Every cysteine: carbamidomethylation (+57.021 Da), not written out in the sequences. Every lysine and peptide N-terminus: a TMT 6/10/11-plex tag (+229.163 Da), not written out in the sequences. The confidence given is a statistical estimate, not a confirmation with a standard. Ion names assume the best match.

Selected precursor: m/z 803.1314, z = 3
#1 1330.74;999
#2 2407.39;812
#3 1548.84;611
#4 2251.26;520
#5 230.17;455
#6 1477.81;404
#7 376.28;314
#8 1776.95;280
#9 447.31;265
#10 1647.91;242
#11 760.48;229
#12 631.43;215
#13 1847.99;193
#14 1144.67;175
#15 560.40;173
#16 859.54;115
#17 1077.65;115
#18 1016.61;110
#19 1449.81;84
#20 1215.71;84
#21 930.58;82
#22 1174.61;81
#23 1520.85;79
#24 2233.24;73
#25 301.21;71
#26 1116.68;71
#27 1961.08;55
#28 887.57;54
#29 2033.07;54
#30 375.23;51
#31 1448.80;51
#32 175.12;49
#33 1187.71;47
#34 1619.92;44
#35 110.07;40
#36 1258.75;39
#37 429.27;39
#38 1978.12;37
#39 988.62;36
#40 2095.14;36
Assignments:
mz,ion
1330.74,b8
2407.39,p
1548.84,b10
230.17,whole tag
1477.81,b9
376.28,y1
1776.95,b12
447.31,y2
1647.91,b11
760.48,y5
631.43,y4
1847.99,b13
1144.67,b6
560.40,y3
859.54,y6
1077.65,y8
1016.61,b5
1449.81,a9
1215.71,b7
930.58,y7
1520.85,a10
301.21,b1
1116.68,a6
1961.08,b14
887.57,b4
1187.71,a7
1619.92,a11
429.27,b2
988.62,a5
Proposed peptide: AQTKEQADFAVEALAK [confident]
PTMs: only the fixed ones
Calculated mass: 2406.3727 Da
Mass error: -0.1 ppm
Explained intensity: 86%
Cleavages seen: 14 of 15
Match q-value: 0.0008
Measured neutral mass: 2406.372 Da
Stretches of unproven order: T3-K4

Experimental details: Source organism: Homo sapiens. Recorded for this sample: material: esophageal biopsy; multiplexed: Barrett's esophagus, paired adjacent normal and non-Barrett's control biopsies. The enzyme used for digestion was trypsin. Mass spectrometer used: Q Exactive HF-X. These are deconvoluted peaks, so an ion of higher charge, the precursor included, can appear at its 1+ m/z.